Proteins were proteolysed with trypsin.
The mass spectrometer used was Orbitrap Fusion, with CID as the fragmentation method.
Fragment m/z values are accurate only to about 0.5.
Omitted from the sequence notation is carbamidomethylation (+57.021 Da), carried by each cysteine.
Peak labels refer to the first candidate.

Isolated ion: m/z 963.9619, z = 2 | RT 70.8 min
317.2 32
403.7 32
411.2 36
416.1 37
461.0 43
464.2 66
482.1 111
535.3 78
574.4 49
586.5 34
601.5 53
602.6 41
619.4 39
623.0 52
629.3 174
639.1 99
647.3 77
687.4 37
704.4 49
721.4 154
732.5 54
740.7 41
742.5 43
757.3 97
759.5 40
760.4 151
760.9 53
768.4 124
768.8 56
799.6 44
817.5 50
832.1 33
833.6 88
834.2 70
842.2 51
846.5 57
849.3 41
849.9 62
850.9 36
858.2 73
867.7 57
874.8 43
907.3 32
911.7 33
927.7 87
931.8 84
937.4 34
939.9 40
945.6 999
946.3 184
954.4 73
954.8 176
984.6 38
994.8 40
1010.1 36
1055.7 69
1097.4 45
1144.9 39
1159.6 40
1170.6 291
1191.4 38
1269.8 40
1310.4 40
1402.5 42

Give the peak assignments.
639.1 → y5
768.4 → y6 +E
954.4 → y8 +SV
1055.7 → y9 +T
1170.6 → y10 +D
757.3 → b7
1159.6 → b11
937.4 → y8-NH3
945.6 → a9

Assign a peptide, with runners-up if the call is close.
LITDTNVDTSVENYQSK - firm, 99%